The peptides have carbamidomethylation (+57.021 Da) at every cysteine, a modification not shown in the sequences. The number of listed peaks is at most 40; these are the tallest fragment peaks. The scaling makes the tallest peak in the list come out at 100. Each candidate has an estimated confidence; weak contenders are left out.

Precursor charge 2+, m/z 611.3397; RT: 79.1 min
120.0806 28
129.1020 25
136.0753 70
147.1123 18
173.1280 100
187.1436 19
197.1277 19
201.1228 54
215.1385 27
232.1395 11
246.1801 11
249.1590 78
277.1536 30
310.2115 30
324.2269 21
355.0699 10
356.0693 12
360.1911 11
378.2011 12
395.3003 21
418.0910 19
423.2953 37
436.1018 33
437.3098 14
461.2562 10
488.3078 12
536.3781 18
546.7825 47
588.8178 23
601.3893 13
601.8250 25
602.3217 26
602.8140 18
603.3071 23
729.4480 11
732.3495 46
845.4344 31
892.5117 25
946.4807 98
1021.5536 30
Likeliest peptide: SLEYQLLEVK
P(correct): 99%
PTMs: none; Chemical formula: C56H92N12O18; Mass error: -0.3 ppm; Matched intensity: 32%; Backbone bonds with an ion: 7 of 9; Measured neutral mass: 1220.665 Da
Annotated peaks:
173.1280 → a2
136.0753 → immonium Y
201.1228 → b2
1021.5536 → y8
129.1020 → y1-H2O
892.5117 → y7
147.1123 → y1
601.3893 → y5
488.3078 → y4
729.4480 → y6
246.1801 → y2

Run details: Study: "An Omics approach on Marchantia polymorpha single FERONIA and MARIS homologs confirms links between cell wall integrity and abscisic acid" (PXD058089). The sample comes from Marchantia polymorpha. The sample: run type: fraction series; material: thallus with rhizoids; pooled conditions: Tak-1, Tak-2, Mpfer-1, Mpmri-1; extract: strong cation exchange fractionation; fraction: SCX fraction 6. Digestion enzyme: trypsin. The mass spectrometer used was Q Exactive Plus, with HCD as the fragmentation method.